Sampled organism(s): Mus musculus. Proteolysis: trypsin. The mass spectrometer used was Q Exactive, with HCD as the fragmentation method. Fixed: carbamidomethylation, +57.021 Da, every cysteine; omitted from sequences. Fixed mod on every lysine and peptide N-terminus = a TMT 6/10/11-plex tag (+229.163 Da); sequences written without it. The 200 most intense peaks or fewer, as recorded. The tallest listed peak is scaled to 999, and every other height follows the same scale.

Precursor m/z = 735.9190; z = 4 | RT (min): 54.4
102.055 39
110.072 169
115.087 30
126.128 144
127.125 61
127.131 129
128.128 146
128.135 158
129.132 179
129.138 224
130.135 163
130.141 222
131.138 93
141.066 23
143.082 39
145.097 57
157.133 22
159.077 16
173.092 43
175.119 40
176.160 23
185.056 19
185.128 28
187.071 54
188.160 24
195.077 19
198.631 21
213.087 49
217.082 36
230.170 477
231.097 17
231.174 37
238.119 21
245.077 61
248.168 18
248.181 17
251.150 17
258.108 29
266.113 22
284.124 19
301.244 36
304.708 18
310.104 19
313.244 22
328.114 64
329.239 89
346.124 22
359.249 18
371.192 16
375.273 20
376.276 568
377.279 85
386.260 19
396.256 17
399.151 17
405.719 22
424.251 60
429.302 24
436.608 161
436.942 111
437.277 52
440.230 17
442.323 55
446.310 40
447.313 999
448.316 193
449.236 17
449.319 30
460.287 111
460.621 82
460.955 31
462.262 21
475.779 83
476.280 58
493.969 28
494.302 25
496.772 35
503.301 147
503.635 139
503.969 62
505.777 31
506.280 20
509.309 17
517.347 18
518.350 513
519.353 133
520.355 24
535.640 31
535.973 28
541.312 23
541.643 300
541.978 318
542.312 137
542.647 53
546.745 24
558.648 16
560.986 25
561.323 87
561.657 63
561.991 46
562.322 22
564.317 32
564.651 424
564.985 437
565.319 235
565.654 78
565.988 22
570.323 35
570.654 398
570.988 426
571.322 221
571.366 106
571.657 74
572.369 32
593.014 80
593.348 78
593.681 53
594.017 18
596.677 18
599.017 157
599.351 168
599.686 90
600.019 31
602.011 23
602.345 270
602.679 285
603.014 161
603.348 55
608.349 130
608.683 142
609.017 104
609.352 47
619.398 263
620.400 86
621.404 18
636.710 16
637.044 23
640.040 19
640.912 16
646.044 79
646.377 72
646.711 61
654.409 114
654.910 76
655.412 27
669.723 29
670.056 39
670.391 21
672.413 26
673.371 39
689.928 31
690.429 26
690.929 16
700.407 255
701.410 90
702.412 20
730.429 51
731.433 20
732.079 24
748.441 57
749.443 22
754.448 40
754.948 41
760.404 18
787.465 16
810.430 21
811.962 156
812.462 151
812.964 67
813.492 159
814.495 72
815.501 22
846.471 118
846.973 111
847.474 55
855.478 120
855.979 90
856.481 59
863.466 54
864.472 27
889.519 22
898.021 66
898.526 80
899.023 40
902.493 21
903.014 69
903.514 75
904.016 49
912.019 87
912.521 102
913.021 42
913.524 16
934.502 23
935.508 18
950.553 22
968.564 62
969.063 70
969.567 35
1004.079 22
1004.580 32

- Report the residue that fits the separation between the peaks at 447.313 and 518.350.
  Measured gap 71.037 versus residue mass 71.037: a match to alanine (A).

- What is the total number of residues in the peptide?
  21 amino acid residues.

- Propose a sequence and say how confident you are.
  VLEELHKAEDSLLAADETAAK (near certain)

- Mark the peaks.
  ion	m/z
imm(E)	102.055
imm(H)	110.072
internal AA-CO	115.087
tag reporter	126.128
tag reporter	127.125
tag reporter	127.131
tag reporter	128.128
tag reporter	128.135
tag reporter	129.132
tag reporter	129.138
tag reporter	130.135
tag reporter	130.141
tag reporter	131.138
internal AA	143.082
internal TA-CO	145.097
internal LA-CO	157.133
internal AD-CO	159.077
internal TA	173.092
internal LA	185.128
internal AD	187.071
internal ET-H2O	213.087
internal ED-CO	217.082
intact tag	230.170
internal ET	231.097
intact tag M+1	231.174
internal ED	245.077
internal LH	251.150
internal AAD	258.108
a1+	301.244
internal DET-H2O	328.114
b1+	329.239
internal DET	346.124
y1-NH3+	359.249
internal LAAD	371.192
y1+	376.276
y1+ M+1	377.279
y2-H2O+	429.302
b7+++	436.608
b7+++ M+1	436.942
b7+++ M+2	437.277
b2+	442.323
y2+	447.313
y2+ M+1	448.316
y2+ M+2	449.319
b8+++	460.287
b8+++ M+1	460.621
b8+++ M+2	460.955
b6++	475.779
b6++ M+1	476.280
b9+++	503.301
b9+++ M+1	503.635
b9+++ M+2	503.969
y3+	518.350
y3+ M+1	519.353
y3+ M+2	520.355
b10+++	541.643
b10+++ M+1	541.978
b10+++ M+2	542.312
b10+++ M+3	542.647
b11+++	570.654
b11+++ M+1	570.988
b11+++ M+2	571.322
b3+	571.366
b11+++ M+3	571.657
b3+ M+1	572.369
b12+++	608.349
b12+++ M+1	608.683
b12+++ M+2	609.017
b12+++ M+3	609.352
y4+	619.398
y4+ M+1	620.400
y4+ M+2	621.404
b13+++	646.044
b13+++ M+1	646.377
b13+++ M+2	646.711
b7++	654.409
b7++ M+1	654.910
b7++ M+2	655.412
b14+++	669.723
b14+++ M+1	670.056
b14+++ M+2	670.391
a4+	672.413
internal KAED	673.371
b8++	689.928
b8++ M+1	690.429
b8++ M+2	690.929
b4+	700.407
b4+ M+1	701.410
b4+ M+2	702.412
y5-H2O+	730.429
y5-H2O+ M+1	731.433
y5+	748.441
y5+ M+1	749.443
b9++	754.448
b9++ M+1	754.948
b10++	811.962
b10++ M+1	812.462
b10++ M+2	812.964
b5+	813.492
b5+ M+1	814.495
b5+ M+2	815.501
b11-H2O++	846.471
b11-H2O++ M+1	846.973
b11-H2O++ M+2	847.474
b11++	855.478
b11++ M+1	855.979
b11++ M+2	856.481
y6+	863.466
y6+ M+1	864.472
b12-H2O++	903.014
b12-H2O++ M+1	903.514
b12-H2O++ M+2	904.016
b12++	912.019
b12++ M+1	912.521
b12++ M+2	913.021
b12++ M+3	913.524
y7+	934.502
y7+ M+1	935.508
b6+	950.553
b13++	968.564
b13++ M+1	969.063
b13++ M+2	969.567
b14++	1004.079
b14++ M+1	1004.580

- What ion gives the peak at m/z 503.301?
  The m/z 503.301 peak is b9+++, meaning the first 9 residues (VLEELHKAE), charge 3+.